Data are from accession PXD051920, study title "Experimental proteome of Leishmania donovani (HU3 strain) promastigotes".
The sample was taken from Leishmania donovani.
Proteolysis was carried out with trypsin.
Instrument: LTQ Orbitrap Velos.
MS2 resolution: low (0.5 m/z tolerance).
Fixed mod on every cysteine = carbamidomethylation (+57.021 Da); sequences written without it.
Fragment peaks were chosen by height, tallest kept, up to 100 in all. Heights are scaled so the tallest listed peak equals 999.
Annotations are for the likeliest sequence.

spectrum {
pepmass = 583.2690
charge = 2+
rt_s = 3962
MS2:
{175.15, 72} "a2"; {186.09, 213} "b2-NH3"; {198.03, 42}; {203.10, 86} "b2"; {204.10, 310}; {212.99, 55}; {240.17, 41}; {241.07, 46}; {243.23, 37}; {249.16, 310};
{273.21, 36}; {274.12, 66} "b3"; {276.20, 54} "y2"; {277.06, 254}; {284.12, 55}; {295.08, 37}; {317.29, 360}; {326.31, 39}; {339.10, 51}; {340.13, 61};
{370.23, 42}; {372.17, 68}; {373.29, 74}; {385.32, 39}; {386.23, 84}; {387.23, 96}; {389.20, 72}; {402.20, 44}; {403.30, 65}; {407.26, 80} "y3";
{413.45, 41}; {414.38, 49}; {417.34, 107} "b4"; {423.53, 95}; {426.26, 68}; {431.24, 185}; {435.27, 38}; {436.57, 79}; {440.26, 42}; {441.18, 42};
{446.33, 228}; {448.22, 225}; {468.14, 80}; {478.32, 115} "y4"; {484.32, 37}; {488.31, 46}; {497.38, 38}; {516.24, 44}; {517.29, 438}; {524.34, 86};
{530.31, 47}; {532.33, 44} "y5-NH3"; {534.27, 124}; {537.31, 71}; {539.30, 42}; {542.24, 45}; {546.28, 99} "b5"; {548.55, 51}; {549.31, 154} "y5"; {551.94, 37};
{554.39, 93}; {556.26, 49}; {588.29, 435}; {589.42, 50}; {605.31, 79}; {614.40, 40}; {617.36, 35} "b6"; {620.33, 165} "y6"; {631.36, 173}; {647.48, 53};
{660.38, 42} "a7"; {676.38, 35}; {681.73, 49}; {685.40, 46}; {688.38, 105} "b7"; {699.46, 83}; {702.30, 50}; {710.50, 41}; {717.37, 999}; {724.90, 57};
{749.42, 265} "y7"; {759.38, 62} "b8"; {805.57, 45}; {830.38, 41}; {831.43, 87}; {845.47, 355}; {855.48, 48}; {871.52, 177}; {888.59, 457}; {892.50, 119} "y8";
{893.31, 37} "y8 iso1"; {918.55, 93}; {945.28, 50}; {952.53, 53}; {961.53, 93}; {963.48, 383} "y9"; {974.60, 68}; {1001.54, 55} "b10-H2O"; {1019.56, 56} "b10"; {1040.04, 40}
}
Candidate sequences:
* AMAE(me)EAAAMEK - favoured, 80%
* AMAEE(me)AAAMEK - outside chance, 10%